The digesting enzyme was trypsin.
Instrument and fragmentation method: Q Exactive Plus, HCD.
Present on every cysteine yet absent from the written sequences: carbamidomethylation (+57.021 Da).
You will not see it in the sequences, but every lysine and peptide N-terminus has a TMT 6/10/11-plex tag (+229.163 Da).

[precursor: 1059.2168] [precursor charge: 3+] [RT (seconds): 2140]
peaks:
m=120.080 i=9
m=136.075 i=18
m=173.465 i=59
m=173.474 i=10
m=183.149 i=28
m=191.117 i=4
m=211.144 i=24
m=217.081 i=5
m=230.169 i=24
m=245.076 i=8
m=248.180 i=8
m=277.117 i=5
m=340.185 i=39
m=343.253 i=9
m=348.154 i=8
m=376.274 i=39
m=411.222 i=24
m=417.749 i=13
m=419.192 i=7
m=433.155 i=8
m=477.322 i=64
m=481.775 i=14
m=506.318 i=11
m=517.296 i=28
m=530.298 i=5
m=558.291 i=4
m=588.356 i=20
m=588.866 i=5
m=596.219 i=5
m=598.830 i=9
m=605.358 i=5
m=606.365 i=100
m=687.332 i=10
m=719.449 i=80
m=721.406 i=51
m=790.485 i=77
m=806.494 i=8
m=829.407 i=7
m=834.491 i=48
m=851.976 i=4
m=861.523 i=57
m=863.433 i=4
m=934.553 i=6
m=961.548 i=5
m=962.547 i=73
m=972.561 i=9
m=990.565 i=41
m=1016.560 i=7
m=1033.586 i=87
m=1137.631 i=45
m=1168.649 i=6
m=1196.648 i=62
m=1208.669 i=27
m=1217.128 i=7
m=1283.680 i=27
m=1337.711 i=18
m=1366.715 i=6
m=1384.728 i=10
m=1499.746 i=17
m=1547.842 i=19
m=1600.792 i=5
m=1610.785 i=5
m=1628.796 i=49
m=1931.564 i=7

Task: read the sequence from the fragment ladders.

In neutral form, the 3+ precursor at m/z 1059.2168 has a mass of 3174.629 Da.

y ladder as read from the C-terminus, with water plus a proton (19.018) as the base:
y1 376.274: +357.256 = K(+229.16)
y2 477.322: +101.048 = T
y3 606.365: +129.043 = E
y4 719.449: +113.084 = L/I
y5 790.485: +71.036 = A
y6 861.523: +71.038 = A
y7 990.565: +129.042 = E
y8 1137.631: +147.066 = F
y9 1208.669: +71.038 = A
y10 1337.711: +129.042 = E
y12 1547.842: +210.131 = a gap (could be L/I + P, in either order)
Interval from the last y ion to the full peptide (MH+): 1627.79 = residues left unassigned

b ladder (N-terminus first), start = proton (1.007):
b1 343.253: +342.246 = L/I with the terminal +229.16
b2 506.318: +163.065 = Y
b4 721.406: +215.088 = a gap (could be N + T, or Q + S, in either order)
b5 834.491: +113.085 = L/I
b6 962.547: +128.056 = Q
b7 1033.586: +71.039 = A
b8 1196.648: +163.062 = Y
b9 1283.680: +87.032 = S
b10 1384.728: +101.048 = T
b11 1499.746: +115.018 = D
b12 1628.796: +129.050 = E

So far the sequence reads LY[215.088 Da]LQAYSTDE[210.131 Da]EAFEAALETK, with masses in place of the unread parts. Mass does not tell L from I, so L stands for either.

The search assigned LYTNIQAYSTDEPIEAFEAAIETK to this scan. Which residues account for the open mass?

- TN: calculated 215.091, observed 215.088
- PI: calculated 210.137, observed 210.131
Its calculated mass is 3174.638 Da, and the precursor gives 3174.629.

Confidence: 0.99
Peak labels:
376.274: y1
477.322: y2
606.365: y3
719.449: y4
790.485: y5
861.523: y6
990.565: y7
1137.631: y8
1208.669: y9
1337.711: y10
1547.842: y12
343.253: b1
506.318: b2
721.406: b4
834.491: b5
962.547: b6
1033.586: b7
1196.648: b8
1283.680: b9
1384.728: b10
1499.746: b11
1628.796: b12
588.356: y3-H2O
972.561: y7-H2O
1016.560: b7-NH3
1366.715: b10-H2O
1610.785: b12-H2O
806.494: a5
934.553: a6
1168.649: a8
1600.792: a12
183.149: int PI-CO
211.144: int PI
217.081: int TD
245.076: int DE
277.117: int FE
340.185: int EPI
348.154: int EAF
411.222: int PIEA
419.192: int AFEA
433.155: int STDE
558.291: int PIEAF
687.332: int PIEAFE
120.080: immonium F
136.075: immonium Y
230.169: cleaved tag